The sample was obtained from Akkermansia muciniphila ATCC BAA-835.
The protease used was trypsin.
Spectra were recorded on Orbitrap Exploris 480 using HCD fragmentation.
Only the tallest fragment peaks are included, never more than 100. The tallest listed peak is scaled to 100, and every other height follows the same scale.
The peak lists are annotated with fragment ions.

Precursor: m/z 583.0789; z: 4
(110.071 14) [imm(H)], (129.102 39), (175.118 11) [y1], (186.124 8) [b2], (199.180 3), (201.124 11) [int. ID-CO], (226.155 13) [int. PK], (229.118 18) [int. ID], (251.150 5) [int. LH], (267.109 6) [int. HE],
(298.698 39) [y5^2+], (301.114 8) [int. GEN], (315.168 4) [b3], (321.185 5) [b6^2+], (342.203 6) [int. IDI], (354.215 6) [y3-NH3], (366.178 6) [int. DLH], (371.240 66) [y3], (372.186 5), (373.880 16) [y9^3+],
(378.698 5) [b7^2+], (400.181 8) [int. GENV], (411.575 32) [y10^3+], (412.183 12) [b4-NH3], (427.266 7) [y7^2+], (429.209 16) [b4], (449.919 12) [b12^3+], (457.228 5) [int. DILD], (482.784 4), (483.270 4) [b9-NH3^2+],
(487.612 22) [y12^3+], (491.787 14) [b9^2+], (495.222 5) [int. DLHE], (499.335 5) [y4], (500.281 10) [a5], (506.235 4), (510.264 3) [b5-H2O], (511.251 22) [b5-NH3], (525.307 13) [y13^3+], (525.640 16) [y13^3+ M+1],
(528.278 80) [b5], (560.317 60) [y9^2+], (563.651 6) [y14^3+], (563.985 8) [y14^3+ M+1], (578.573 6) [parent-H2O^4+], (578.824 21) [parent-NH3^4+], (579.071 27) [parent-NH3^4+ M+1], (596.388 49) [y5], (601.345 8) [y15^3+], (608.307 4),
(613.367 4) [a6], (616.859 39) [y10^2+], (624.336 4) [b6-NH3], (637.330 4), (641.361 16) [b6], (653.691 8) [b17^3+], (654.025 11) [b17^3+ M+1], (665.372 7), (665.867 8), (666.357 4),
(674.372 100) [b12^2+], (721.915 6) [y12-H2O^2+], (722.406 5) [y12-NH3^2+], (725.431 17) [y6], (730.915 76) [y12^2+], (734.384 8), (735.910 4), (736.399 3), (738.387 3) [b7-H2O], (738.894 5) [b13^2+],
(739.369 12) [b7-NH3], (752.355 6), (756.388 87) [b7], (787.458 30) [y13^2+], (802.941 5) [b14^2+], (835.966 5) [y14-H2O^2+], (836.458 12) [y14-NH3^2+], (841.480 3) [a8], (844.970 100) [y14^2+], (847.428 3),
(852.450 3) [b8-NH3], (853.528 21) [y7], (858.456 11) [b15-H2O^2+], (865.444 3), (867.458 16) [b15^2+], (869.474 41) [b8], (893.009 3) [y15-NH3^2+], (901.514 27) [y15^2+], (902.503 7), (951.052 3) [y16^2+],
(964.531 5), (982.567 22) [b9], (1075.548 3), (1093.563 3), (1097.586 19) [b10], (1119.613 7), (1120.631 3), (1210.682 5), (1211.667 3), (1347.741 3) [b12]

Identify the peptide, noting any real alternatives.
KGENVIDILDLHEKEPKPVR
Match probability: 0.99
Could also be: none found

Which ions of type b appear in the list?
b2, b3, b4, b5, b6, b7, b8, b9, b10, b12, b13, b14, b15 and b17.

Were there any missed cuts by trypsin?
Yes: after K1 and K14 (2 in all).

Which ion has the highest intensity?
The peak at m/z 844.970 belongs to y14^2+, i.e. the last 14 residues (DILDLHEKEPKPVR), charge 2+.

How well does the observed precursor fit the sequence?
Theoretical m/z = 583.0773, thus error = +2.7 ppm.